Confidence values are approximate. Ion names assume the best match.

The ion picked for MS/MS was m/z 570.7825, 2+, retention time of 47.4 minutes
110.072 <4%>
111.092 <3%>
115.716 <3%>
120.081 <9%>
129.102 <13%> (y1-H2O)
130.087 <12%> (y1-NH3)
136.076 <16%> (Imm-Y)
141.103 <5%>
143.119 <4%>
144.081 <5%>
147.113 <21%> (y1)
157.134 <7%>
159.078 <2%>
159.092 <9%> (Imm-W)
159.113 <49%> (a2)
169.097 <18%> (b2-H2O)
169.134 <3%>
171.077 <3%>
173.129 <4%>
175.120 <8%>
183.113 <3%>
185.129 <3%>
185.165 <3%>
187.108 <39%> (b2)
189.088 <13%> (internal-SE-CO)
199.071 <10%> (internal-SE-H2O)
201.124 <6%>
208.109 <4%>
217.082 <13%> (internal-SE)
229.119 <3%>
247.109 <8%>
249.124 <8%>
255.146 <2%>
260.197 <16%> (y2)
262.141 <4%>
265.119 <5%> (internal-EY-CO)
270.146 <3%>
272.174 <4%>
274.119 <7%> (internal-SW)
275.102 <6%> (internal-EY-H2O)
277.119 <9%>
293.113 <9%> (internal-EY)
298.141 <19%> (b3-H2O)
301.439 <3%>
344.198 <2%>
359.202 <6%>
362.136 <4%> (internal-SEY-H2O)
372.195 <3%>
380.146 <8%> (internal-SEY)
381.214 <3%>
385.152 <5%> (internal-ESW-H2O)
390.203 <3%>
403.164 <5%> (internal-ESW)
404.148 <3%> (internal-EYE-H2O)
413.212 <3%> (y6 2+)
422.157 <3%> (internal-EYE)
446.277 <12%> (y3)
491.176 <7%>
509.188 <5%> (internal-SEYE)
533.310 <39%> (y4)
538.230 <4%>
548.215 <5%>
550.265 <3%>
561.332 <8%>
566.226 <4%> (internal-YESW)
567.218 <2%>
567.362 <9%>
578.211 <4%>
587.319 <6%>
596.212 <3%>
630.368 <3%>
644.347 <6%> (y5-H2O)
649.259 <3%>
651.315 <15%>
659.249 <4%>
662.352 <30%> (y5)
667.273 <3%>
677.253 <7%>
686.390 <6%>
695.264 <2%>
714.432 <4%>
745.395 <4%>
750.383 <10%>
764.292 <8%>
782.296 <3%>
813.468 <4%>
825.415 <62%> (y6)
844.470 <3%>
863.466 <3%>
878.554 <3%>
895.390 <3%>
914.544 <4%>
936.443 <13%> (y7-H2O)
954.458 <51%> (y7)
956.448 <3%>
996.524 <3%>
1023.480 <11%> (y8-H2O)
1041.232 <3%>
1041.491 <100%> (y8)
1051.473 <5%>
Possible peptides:
  VSEYESWIK, probability 0.99
Chemical formula: C53H77N11O17
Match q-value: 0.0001
Measured neutral mass: 1139.550 Da

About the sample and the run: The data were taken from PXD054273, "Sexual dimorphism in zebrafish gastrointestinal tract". This one is from Danio rerio. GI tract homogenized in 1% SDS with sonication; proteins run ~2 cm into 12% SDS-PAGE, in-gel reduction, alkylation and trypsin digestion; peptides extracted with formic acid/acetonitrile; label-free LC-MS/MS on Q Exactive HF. Proteolysis: trypsin. Precursors were fragmented using HCD; instrument: Q Exactive HF.